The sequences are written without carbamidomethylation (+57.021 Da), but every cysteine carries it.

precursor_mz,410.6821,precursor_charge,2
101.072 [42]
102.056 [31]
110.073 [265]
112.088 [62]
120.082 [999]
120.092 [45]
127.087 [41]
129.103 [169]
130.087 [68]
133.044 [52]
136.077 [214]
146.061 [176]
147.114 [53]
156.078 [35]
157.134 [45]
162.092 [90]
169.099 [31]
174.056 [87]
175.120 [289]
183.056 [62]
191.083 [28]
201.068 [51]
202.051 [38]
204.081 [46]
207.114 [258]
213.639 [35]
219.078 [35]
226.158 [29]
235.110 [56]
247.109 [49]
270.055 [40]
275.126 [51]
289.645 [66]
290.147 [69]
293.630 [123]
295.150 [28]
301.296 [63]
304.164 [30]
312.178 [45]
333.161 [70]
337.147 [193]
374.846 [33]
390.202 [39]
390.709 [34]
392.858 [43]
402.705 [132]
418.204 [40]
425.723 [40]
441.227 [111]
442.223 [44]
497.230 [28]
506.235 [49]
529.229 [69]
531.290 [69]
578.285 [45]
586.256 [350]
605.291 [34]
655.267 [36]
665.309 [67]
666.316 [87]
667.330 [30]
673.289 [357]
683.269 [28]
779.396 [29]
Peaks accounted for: 175.12 (y1+) | 312.18 (y2+) | 529.23 (y4+) | 586.26 (y5+) | 293.63 (y5++) | 673.29 (y6+) | 337.15 (y6++) | 235.11 (b2+) | 295.15 (y2-NH3+) | 207.11 (a2+) | 110.07 (H immonium) | 112.09 (R-NH3 immonium) | 120.08 (F immonium) | 133.04 (C(cam) immonium)
Peptide matches:
- FSGGCHR | 0.95
Mods: only the fixed ones; Formula: C33H49N13O10S; Calculated mass: 819.3446 Da; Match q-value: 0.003; Protein match: Tissue factor pathway inhibitor 2 (TFPI2, P48307); Location: 126-132; Protein's organism: Homo sapiens; Measured neutral mass: 819.350 Da; Cleavage: one end was not made by the enzyme; Order not shown by the fragments: G4-C5

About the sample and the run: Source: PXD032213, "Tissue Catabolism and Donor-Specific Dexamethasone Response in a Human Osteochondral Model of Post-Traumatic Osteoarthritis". Taxonomy: Homo sapiens. An ex vivo human osteochondral explant model of post-traumatic osteoarthritis was used to study how injury plus inflammatory cytokines, with or without dexamethasone, affect cartilage and bone catabolism, and to find biomarkers of disease and drug response. Explants from several donors were left untreated, given dexamethasone, injured and exposed to TNF-alpha/IL-6/sIL-6R, or injured plus cytokines plus dexamethasone for 21 days. Pooled culture medium and cartilage tissue were analysed by label-free proteomics. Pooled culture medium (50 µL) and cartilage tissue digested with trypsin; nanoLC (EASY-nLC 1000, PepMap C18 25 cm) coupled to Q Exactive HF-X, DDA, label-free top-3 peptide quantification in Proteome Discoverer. Experimental condition: material: explant culture medium; clinical group: normal (Collins grade 0-1); treatment: mechanical injury + TNF-alpha/IL-6/sIL-6R; dose: 60% strain impact; 25 ng/mL TNF-alpha + 50 ng/mL IL-6 + 250 ng/mL sIL-6R; time: pooled medium days 3-21; medium: low-glucose phenol red-free DMEM. Proteolytic enzyme: trypsin. These are HCD spectra acquired on Q Exactive HF-X.